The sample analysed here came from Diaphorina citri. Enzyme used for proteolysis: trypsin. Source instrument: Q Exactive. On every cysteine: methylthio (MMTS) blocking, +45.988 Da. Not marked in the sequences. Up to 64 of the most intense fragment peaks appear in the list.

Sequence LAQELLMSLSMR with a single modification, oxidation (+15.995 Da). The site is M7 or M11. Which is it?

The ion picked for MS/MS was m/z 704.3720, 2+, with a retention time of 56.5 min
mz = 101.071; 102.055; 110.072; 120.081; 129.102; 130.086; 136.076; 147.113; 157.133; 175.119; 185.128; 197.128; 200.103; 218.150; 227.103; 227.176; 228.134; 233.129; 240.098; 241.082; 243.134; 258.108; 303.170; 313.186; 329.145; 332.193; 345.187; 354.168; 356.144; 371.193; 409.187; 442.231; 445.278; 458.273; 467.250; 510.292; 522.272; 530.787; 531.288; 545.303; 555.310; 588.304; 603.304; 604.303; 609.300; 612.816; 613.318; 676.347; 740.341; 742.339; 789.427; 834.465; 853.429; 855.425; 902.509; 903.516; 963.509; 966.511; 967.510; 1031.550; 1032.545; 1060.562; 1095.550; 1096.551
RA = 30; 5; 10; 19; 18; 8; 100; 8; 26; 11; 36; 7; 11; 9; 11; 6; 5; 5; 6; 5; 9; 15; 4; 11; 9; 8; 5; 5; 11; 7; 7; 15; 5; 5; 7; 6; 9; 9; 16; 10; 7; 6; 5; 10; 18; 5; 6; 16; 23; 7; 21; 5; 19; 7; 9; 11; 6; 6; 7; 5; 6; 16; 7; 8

Site assignment: M11 (LAQELLMSLSM(+15.99)R). A fit to y3 at 409.187, y4 at 522.272 and y5 at 609.300 is obtained with M11 and not with M7.

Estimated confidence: secure, 99%
Explained peaks: imm. Q (101.071), imm. E (102.055), a2 (157.133), y1 (175.119), b2 (185.128), b3 (313.186), AQE internal (329.145), y3-CH4SO (345.187), QEL internal (371.193), y3 (409.187), b4 (442.231), y4-CH4SO (458.273), y4 (522.272), y5-CH4SO (545.303), b5 (555.310), y10-H2O++ (603.304), y5 (609.300), y6-CH4SO (676.347), y6 (740.341), y7-CH4SO (789.427), y7 (853.429), y8-CH4SO (902.509), y8 (966.511), y8 M+1 (967.510), y9-CH4SO (1031.550), y9-CH4SO M+1 (1032.545), y9 (1095.550), y9 M+1 (1096.551)